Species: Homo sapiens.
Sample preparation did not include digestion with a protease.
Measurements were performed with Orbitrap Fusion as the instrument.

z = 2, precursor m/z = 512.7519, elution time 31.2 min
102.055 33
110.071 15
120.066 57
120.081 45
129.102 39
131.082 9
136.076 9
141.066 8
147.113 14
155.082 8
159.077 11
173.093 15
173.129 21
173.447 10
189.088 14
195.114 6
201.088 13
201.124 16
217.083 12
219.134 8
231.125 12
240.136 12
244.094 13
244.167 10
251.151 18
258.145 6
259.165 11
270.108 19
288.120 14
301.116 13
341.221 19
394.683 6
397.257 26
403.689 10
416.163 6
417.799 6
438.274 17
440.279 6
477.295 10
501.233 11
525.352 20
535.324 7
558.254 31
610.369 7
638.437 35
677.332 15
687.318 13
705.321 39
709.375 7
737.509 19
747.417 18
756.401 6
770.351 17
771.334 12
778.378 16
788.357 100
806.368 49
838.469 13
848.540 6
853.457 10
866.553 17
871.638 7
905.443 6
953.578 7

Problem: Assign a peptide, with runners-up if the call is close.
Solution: KENEGFTVT (prob. 0.99)

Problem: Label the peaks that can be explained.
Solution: 102.055 (y1-H2O+) | 120.066 (y1+) | 120.081 (imm(F)) | 201.124 (y2-H2O+) | 219.134 (y2+) | 240.136 (b2-H2O+) | 244.094 (internal-EN) | 258.145 (b2+) | 301.116 (internal-NEG) | 394.683 (b7-H2O++) | 403.689 (b7++) | 501.233 (b4+) | 558.254 (b5+) | 677.332 (a6+) | 687.318 (b6-H2O+) | 705.321 (b6+) | 778.378 (a7+) | 788.357 (b7-H2O+) | 806.368 (b7+) | 905.443 (b8+)